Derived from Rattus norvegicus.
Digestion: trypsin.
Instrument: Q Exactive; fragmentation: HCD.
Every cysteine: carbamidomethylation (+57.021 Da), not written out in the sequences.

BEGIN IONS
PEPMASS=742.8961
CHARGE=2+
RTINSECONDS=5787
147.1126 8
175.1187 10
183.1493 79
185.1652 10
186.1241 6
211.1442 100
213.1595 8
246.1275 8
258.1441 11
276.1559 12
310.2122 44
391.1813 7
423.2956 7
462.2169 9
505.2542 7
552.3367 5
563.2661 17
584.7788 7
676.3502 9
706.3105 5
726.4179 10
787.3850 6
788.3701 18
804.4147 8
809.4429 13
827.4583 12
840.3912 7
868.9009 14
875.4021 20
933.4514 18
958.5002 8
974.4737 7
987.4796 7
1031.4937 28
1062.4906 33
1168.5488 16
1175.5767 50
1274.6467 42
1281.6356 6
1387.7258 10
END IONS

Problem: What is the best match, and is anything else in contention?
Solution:
1. PLVLEEQLTADEK 0.99

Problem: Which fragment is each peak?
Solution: 211.1442 = b2 | 183.1493 = a2 | 1175.5767 = y10 | 310.2122 = b3 | 1274.6467 = y11 | 1062.4906 = y9 | 933.4514 = y8 | 563.2661 = y5 | 809.4429 = b7 | 276.1559 = y2 | 258.1441 = y2-H2O | 185.1652 = int(LV-CO) | 1387.7258 = y12 | 462.2169 = y4 | 676.3502 = y6 | 804.4147 = y7 | 147.1126 = y1 | 213.1595 = int(LV) | 423.2956 = b4 | 391.1813 = y3 | 787.3850 = y7-NH3 | 552.3367 = b5

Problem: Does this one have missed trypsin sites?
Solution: No site was missed.

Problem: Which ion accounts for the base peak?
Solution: At m/z 211.1442: b2, corresponding to the first 2 residues (PL), charge 1+.

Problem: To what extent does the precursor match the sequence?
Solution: Taking 742.8958 as the calculated m/z, the error equals +0.4 ppm.